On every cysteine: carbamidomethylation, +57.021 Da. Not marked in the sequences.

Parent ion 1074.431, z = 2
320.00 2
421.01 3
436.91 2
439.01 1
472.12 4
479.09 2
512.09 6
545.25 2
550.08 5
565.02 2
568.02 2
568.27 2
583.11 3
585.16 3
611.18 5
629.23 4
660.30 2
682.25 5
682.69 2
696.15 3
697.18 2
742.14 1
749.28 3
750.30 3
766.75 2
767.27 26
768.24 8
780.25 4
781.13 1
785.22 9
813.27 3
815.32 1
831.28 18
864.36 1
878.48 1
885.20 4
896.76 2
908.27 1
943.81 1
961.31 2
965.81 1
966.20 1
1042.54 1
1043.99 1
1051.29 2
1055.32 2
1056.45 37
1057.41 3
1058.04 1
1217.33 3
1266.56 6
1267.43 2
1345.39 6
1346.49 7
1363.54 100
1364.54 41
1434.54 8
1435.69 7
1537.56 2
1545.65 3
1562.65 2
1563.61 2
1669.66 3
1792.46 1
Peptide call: EPETEQAPPTCQWDGCDK
Confidence: confident
Mods: only the fixed ones
Calculated monoisotopic mass: 2146.8572 Da
Share of listed intensity explained: 61%
Cleavages seen: 8 of 17
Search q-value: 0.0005
Measured neutral mass: 2146.847 Da
Peak annotations: 479.09 (y4+) | 585.16 (y9++) | 682.25 (y11++) | 696.15 (b6-H2O+) | 767.27 (b7-H2O+) | 780.25 (y6+) | 781.13 (y6+ 13C) | 785.22 (b7+) | 864.36 (b8-H2O+) | 896.76 (y15++) | 1266.56 (y10+) | 1267.43 (y10+ 13C) | 1345.39 (y11-H2O+) | 1346.49 (y11-NH3+) | 1363.54 (y11+) | 1364.54 (y11+ 13C) | 1434.54 (y12+) | 1435.69 (y12+ 13C) | 1545.65 (y13-NH3+) | 1562.65 (y13+) | 1563.61 (y13+ 13C) | 1669.66 (b14+)

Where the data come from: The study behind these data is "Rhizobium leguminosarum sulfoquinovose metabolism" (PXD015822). The sample was taken from Rhizobium cf. leguminosarum. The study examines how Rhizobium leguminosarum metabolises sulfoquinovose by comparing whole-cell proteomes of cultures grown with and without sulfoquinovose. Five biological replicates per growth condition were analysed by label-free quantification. Sample conditions: material: whole cell lysate; treatment: sulfoquinovose. Protease used: trypsin. Acquired on LTQ Orbitrap Elite with CID. MS2 resolution: low (0.5 m/z tolerance).